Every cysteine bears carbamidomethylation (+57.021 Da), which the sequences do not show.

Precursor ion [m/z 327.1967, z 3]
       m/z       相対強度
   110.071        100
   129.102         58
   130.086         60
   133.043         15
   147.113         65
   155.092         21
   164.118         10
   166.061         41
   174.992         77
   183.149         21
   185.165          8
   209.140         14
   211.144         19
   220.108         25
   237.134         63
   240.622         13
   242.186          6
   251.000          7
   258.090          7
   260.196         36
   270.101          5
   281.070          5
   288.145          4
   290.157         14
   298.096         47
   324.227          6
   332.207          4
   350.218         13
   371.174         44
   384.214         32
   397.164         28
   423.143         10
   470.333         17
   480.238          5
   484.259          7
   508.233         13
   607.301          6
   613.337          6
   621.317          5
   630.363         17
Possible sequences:
1) IVHCPILK | confident
Modified residues: only the fixed ones
Chemical formula: C45H78N12O10S
Theoretical neutral mass: 978.5685 Da
Precursor mass error: -0.2 ppm
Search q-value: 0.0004
Protein: Retinoic acid receptor responder protein 2 (Rarres2, Q9DD06)
Location: 116-123
Protein's organism: Mus musculus
Order taken from the database: I1-V2
Fragment annotation: 110.071 [imm. H]; 129.102 [y1-H2O]; 130.086 [y1-NH3]; 133.043 [imm. C(cam)]; 147.113 [y1]; 185.165 [a2]; 242.186 [y2-H2O]; 260.196 [y2]; 324.227 [int. PIL]; 332.207 [b3-H2O]; 350.218 [b3]; 371.174 [int. CPI]; 384.214 [y6++]; 397.164 [int. VHC]; 470.333 [y4]; 484.259 [int. CPIL]; 508.233 [int. HCPI]; 607.301 [b5]; 613.337 [y5-NH3]; 630.363 [y5]

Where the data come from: The sample material stems from Mus musculus. Experimental condition: strain: CD1; material: plasma; extract: heparin-bound fraction; health: normal pancreas. Proteins were cut into peptides with trypsin. Instrument: Q Exactive.